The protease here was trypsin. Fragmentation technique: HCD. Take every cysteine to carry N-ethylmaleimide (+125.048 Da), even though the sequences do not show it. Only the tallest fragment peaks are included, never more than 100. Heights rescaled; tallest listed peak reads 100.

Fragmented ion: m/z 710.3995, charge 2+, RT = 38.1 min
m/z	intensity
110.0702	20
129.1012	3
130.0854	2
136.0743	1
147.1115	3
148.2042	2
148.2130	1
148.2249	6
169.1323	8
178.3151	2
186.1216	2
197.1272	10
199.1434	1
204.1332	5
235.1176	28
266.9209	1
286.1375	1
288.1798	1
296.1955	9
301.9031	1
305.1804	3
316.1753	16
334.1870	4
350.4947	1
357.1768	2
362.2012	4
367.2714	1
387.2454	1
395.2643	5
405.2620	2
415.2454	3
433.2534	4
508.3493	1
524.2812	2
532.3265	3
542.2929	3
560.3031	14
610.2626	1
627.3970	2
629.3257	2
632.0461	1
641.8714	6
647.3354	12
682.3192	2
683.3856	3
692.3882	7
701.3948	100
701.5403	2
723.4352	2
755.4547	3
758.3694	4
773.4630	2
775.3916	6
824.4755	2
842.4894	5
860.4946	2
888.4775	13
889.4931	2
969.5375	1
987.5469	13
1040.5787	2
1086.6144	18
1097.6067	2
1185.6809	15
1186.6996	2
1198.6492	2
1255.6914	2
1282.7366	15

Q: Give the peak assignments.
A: 110.0702 imm(H); 129.1012 y1-18; 130.0854 y1-17; 147.1115 y1; 169.1323 PV-28 internal; 186.1216 y2-18; 197.1272 PV internal; 199.1434 VV internal; 204.1332 y2; 235.1176 b2; 286.1375 SPT internal; 296.1955 PVV internal; 305.1804 y3; 316.1753 b3-18; 334.1870 b3; 357.1768 PTGT internal; 362.2012 y4; 395.2643 PVVV internal; 405.2620 a4; 415.2454 b4-18; 433.2534 b4; 508.3493 PVVVL internal; 532.3265 b5; 542.2929 y6-18; 560.3031 y6; 627.3970 b6-18; 629.3257 y7-18; 641.8714 y13^2; 647.3354 y7; 701.3948 precursor-18^2; 755.4547 b7-18; 758.3694 y8-17; 773.4630 b7; 775.3916 y8; 842.4894 b8-18; 860.4946 b8; 888.4775 y9; 969.5375 y10-18; 987.5469 y10; 1040.5787 b10-18; 1086.6144 y11; 1097.6067 b11-18; 1185.6809 y12; 1198.6492 b12-18; 1255.6914 b13-18; 1282.7366 y13

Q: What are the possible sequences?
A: HPVVVLQSPTGTGK, 99%

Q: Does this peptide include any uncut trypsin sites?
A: No site was missed.